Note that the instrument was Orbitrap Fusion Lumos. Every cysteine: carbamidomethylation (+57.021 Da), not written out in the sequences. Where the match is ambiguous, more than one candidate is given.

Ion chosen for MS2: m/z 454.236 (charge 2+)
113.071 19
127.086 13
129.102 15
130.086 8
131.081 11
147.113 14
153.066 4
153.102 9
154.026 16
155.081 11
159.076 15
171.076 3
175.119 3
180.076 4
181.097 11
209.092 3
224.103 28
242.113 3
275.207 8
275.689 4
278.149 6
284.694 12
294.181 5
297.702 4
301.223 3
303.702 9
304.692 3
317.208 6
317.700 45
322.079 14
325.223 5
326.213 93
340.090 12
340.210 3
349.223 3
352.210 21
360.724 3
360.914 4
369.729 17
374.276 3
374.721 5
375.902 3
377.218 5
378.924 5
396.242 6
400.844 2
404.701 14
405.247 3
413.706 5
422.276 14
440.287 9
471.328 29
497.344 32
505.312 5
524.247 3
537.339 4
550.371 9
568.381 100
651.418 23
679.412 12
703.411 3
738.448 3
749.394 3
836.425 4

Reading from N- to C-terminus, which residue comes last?
Lysine [K].

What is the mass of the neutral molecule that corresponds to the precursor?
906.457 Da, i.e. (m/z − 1.00728) × 2.

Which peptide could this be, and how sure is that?
AST(ph)PPVKK
Posterior probability: 99%

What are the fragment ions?
147.11: y1 +K, 275.21: y2 +K, 374.28: y3 +V, 471.33: y4 +P, 568.38: y5 +P, 284.69: y5²⁺, 749.39: y6 +T(ph), 836.43: y7 +S, 159.08: b2 +AS, 340.09: b3 +T(ph), 129.10: y1-H2O, 130.09: y1-NH3, 651.42: y6-H3PO4, 326.21: y6-H3PO4²⁺, 738.45: y7-H3PO4, 369.73: y7-H3PO4²⁺, 242.11: b3-H3PO4, 322.08: b3-H2O, 131.08: a2, 405.25: parent-H3PO4²⁺, 294.18: int PPV, 325.22: int PVK, 422.28: int PPVK

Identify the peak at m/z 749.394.
The signal at m/z 749.394 is annotated y6: the last 6 residues (TPPVKK), charge 1+.

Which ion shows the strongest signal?
Assignment for m/z 568.381: y5, i.e. the last 5 residues (PPVKK), charge 1+.

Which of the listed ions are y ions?
y1, y2, y3, y4, y5, y6 and y7.